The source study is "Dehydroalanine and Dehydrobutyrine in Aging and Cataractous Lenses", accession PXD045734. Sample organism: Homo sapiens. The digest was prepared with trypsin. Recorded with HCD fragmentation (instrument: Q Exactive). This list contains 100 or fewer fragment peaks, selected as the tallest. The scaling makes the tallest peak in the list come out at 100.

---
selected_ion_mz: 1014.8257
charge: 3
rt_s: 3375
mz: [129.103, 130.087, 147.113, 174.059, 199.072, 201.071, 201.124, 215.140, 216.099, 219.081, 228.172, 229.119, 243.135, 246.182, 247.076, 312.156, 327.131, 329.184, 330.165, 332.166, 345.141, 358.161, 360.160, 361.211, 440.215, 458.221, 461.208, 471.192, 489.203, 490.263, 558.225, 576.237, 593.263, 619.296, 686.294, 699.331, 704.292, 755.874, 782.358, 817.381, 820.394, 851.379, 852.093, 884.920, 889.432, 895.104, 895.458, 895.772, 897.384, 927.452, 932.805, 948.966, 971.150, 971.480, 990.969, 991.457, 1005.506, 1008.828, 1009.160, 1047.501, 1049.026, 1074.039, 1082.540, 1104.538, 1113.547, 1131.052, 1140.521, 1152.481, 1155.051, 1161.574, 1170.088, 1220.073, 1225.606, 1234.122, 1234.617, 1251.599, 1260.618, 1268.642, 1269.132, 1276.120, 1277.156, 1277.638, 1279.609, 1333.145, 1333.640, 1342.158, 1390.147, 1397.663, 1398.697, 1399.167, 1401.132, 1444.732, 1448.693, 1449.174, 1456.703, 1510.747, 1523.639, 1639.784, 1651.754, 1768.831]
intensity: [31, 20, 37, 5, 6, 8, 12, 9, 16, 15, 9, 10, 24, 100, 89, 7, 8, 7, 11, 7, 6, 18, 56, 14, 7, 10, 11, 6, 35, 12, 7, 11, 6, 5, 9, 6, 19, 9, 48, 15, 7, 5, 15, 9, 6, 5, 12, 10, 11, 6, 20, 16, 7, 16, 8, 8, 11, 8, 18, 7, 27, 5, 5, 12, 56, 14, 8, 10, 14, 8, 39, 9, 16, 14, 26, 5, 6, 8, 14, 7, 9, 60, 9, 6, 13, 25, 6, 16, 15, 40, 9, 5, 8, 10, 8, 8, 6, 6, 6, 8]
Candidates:
#1 MDLESQIESLKEELGSLSRN(+0.98)YEEDVK 98%
Modifications: deamidation on N20; Formula: C128H208N32O51S; Matched intensity: 80%; Bond coverage: 21 of 25; From protein: Phakinin (BFSP2, Q13515); Location: 221-246; Order taken from the database: G15-L17, S18-R19
Fragment ions:
246.182 → y2
247.076 → b2
1277.638 → y22^2
360.160 → b3
1113.547 → y19^2
782.358 → y6
1170.088 → y20^2
147.113 → y1
489.203 → b4
129.103 → y1-H2O
1049.026 → y18^2
1234.617 → y21^2 iso1
1342.158 → y23^2
243.135 → internal-LE
932.805 → y24^3
130.087 → y1-NH3
704.292 → b6
358.161 → internal-DLE
1009.160 → precursor-NH3^3
948.966 → y16^2
971.480 → y25^3 iso1
216.099 → internal-SQ
1397.663 → y12
1225.606 → y21-NH3^2
1398.697 → y24^2
219.081 → a2
817.381 → b7
1234.122 → y21^2
1131.052 → b20^2
361.211 → y3
1269.132 → y22-NH3^2
1333.640 → y23-NH3^2
1104.538 → y19-H2O^2
201.124 → internal-SL
576.237 → b5
1005.506 → y17^2
897.384 → y7
330.165 → internal-LES
461.208 → a4
229.119 → internal-DL
884.920 → y15^2
228.172 → y2-H2O
755.874 → y13^2
215.140 → internal-LE-CO
1008.828 → precursor-H2O^3
1768.831 → y15
1510.747 → y13
327.131 → internal-ESQ-H2O
1268.642 → y22-H2O^2
1448.693 → b25^2
1161.574 → y20-NH3^2
1140.521 → y9
971.150 → y25^3
558.225 → b5-H2O
820.394 → y14^2
312.156 → internal-LES-H2O
332.166 → a3
329.184 → internal-SQI
471.192 → b4-H2O
1390.147 → b24-H2O^2
1639.784 → y14
699.331 → y12^2
1333.145 → y23-H2O^2
345.141 → internal-ESQ
895.104 → y23^3
619.296 → y5